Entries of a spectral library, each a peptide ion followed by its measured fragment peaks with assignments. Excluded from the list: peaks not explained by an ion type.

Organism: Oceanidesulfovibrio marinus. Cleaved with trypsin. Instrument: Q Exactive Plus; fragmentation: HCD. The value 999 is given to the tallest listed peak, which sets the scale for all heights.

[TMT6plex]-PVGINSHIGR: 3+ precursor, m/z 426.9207
110.071[698][H immonium] 158.092[204][y_1-NH3] 175.119[620][y_1] 230.170[592][cleaved tag] 232.140[495][y_2]
241.645[344][y_4++] 285.161[173][y_5++] 342.182[106][y_6++] 345.224[637][y_3] 420.916[110][precursor-H2O+++]
421.246[266][precursor-NH3+++] 482.281[277][y_4] 483.313[999][b_3] 568.401[125][a_4] 569.315[288][y_5]
596.396[328][b_4] 683.358[270][y_6] 710.439[198][b_5] 797.471[163][b_6]
Reliability: confident

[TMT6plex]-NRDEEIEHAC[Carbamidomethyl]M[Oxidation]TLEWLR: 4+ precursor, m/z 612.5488
110.072[685][H immonium] 159.092[353][W immonium] 175.119[260][y_1] 230.170[896][cleaved tag] 418.208[466][b_8+++]
474.283[213][y_3] 558.280[999][b_7++] 596.547[277][precursor-CH4SO++++] 596.799[280][precursor-CH4SO++++ M+1] 603.325[286][y_4]
626.809[490][b_8++] 662.328[228][b_9++] 716.408[279][y_5] 817.457[299][y_6] 900.494[203][y_7-CH4SO]
Reliability: confident

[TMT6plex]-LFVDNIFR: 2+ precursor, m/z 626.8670
120.081[731][F immonium] 158.092[158][y_1-NH3] 175.119[834][y_1] 230.170[999][cleaved tag] 305.161[299][y_2-NH3]
315.259[268][a_1] 343.254[546][b_1] 490.321[356][b_2] 549.314[931][y_4] 704.419[772][b_4]
818.461[474][b_5] 910.478[340][y_7] 931.544[254][b_6]
Reliability: confident

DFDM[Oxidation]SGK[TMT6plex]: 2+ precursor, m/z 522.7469
230.170[438][cleaved tag] 235.107[879][a_2] 263.102[339][b_2] 376.275[411][y_1] 378.128[351][b_3]
433.296[795][y_2] 502.318[190][y_3-H2O] 520.328[999][y_3] 603.364[142][y_4-CH4SO]
Reliability: confident